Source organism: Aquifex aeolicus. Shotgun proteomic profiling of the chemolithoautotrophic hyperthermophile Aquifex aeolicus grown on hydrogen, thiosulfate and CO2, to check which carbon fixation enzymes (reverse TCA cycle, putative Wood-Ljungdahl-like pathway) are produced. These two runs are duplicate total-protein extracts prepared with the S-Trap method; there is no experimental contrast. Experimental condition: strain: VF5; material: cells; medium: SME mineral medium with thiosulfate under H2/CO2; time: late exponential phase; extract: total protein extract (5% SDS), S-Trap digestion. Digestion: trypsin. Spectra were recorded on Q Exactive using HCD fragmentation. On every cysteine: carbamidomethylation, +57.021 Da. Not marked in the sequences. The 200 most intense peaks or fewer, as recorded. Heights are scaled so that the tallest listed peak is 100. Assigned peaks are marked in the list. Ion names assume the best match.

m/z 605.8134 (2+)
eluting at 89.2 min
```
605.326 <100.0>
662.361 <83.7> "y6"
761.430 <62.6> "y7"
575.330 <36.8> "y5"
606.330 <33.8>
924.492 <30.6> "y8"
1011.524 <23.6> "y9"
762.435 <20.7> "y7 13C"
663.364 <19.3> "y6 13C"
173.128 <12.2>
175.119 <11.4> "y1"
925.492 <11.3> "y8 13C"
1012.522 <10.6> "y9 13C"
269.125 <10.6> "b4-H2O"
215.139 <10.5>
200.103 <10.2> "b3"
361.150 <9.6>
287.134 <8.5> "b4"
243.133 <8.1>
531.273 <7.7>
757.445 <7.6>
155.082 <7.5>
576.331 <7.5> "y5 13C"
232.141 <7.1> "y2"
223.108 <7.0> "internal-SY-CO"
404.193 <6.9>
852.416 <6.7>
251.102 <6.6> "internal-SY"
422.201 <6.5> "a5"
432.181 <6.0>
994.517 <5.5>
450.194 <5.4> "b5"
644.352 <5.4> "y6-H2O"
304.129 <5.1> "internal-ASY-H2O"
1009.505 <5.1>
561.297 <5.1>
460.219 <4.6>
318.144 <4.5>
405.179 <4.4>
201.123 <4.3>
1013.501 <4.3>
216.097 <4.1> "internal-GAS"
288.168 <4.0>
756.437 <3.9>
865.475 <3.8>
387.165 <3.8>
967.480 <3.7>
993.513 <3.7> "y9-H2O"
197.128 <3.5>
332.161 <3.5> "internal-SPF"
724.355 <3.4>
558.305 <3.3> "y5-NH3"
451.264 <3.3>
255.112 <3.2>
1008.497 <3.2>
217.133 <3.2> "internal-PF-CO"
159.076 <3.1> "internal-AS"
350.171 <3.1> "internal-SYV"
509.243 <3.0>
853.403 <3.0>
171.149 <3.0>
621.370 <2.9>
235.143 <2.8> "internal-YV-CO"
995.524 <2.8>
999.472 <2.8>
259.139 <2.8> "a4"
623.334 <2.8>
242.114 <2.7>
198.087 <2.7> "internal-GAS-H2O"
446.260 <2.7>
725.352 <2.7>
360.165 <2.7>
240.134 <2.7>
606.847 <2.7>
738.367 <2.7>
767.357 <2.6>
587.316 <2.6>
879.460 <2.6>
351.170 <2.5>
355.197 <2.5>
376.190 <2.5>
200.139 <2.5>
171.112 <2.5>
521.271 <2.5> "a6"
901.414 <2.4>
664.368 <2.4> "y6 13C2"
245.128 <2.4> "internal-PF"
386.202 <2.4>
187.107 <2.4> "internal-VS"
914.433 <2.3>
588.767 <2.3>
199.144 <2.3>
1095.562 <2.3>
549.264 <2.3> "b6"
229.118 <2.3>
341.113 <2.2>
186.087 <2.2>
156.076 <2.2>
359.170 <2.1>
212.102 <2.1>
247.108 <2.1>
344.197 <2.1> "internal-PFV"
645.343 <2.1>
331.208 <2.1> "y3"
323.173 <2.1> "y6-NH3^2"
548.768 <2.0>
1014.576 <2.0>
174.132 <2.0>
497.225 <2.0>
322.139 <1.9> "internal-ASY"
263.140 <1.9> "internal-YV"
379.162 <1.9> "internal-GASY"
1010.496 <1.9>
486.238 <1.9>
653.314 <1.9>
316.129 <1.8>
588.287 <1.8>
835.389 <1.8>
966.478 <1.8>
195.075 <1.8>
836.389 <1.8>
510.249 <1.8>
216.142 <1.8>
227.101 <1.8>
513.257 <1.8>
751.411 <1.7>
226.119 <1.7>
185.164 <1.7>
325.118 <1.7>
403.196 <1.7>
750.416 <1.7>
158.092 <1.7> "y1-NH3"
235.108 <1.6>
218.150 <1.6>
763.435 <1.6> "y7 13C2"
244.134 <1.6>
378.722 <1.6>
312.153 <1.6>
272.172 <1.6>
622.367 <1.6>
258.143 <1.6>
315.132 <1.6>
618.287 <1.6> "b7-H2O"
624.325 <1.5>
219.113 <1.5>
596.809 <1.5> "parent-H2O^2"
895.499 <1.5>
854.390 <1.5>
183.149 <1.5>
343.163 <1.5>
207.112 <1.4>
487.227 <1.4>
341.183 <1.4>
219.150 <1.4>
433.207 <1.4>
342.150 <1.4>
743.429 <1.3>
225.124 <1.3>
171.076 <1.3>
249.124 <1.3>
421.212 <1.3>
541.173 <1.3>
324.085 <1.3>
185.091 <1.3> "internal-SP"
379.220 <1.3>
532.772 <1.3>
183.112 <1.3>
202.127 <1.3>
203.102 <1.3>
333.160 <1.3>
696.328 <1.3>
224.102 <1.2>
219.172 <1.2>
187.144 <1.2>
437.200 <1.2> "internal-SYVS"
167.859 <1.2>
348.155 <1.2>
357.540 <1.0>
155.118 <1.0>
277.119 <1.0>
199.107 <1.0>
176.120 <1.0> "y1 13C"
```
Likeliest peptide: AGASYVSPFVGR
ID confidence: 99%
Precursor error: -1.6 ppm; Source protein: Probable transaldolase (tal, O66520); Location: 121-132; Order taken from the database: A1-A3, P8-F9